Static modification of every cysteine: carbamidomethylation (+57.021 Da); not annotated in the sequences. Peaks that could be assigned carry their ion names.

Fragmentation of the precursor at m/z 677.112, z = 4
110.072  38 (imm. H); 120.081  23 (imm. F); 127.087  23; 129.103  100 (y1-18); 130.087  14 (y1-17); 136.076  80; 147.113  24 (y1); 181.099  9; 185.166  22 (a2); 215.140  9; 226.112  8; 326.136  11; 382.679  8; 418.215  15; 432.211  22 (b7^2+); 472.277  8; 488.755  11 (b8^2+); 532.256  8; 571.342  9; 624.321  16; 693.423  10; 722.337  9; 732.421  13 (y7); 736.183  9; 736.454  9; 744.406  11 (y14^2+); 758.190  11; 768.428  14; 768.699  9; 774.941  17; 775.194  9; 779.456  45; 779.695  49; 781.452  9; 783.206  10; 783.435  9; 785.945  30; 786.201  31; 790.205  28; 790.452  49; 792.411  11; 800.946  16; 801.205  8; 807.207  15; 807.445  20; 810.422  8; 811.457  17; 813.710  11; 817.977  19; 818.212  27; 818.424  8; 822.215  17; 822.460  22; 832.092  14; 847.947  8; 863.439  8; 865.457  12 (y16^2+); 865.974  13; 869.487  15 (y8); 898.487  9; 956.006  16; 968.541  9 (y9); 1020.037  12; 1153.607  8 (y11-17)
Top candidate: VIHDNFHIIEGLM(+15.99)TTVHAITATQK, 90%
Molecular formula: C120H193N33O36S | Calculated monoisotopic mass: 2704.4007 Da | Bond coverage: 7 of 23 | Observed mass: 2704.419 Da

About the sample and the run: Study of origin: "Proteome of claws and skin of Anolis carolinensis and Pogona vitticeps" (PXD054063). Species listed for the study: Anolis carolinensis and Pogona vitticeps. The digestion used trypsin. The measurements used Orbitrap Exploris 480 as the mass spectrometer and HCD for fragmentation.